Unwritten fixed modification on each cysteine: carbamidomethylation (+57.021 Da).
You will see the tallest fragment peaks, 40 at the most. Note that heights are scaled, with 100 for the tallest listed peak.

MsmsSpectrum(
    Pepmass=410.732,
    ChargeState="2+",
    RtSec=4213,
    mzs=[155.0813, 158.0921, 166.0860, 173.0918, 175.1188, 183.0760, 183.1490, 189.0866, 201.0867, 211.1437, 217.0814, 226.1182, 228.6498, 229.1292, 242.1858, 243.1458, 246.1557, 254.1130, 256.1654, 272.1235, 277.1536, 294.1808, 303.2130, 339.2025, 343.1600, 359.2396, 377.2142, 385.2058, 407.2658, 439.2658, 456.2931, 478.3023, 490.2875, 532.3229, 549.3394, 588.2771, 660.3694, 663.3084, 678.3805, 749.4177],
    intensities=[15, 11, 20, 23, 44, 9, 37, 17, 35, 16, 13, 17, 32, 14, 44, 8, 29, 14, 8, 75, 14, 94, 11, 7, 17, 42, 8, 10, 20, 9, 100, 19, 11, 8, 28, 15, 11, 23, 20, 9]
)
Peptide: AAEAALKF
Probability: 99%
Mods: none; Elemental formula: C38H61N9O11; Calculated monoisotopic mass: 819.4491 Da; Share of listed intensity explained: 37%; Bonds covered: 7 of 7; Organism: Ruegeria pomeroyi; Precursor neutral mass: 819.449 Da; Order not fixed by the main ion series: none
Assignments:
ion	m/z
y2+	294.1808
b3+	272.1235
y5+	549.3394
y6+	678.3805
y3+	407.2658
y1+	166.0860
y4+	478.3023
b4+	343.1600
b3-H2O+	254.1130
y2-NH3+	277.1536
y6-H2O+	660.3694
EAAL internal	385.2058
y7+	749.4177
AAL internal	256.1654

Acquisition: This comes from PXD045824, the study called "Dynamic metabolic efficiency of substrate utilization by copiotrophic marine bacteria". The study's record names Alteromonas macleodii and Ruegeria pomeroyi DSS-3. Sample details: strain: DSS-3; material: cells; medium: acetate. The digest was prepared with trypsin. Recorded on Orbitrap Fusion.